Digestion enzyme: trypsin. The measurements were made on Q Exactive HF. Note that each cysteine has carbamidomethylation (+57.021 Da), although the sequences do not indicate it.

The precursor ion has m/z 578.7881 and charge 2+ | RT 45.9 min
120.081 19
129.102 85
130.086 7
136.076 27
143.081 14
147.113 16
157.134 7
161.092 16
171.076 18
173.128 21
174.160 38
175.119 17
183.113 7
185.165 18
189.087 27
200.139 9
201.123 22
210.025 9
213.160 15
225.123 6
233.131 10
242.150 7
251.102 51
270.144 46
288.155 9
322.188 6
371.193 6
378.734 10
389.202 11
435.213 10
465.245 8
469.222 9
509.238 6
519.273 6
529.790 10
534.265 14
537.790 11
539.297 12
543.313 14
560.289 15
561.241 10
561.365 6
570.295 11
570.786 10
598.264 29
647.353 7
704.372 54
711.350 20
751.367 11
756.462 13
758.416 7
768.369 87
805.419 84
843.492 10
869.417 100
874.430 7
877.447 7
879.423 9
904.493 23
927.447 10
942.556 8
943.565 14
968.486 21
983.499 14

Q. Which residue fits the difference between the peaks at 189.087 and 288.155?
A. Here the gap is 99.068, a match for valine (V) with its residue mass of 99.068.

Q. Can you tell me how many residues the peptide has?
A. Number of residues: 10.

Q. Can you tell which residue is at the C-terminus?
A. It is arginine (R).

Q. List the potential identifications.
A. STVTGLEM(ox)FR
Match confidence: 0.99

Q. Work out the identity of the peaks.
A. y1 at 175.119, y2 at 322.188, y3 at 469.222, y4 at 598.264, y5 at 711.350, y6 at 768.369, y7 at 869.417, y7^2+ at 435.213, y8 at 968.486, b2 at 189.087, b3 at 288.155, b4 at 389.202, y4-CH4SO at 534.265, y5-CH4SO at 647.353, y6-CH4SO at 704.372, y7-CH4SO at 805.419, y8-CH4SO at 904.493, b2-H2O at 171.076, b3-H2O at 270.144, b4-H2O at 371.193, a2 at 161.092, Imm-F at 120.081

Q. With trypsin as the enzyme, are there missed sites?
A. Zero missed sites.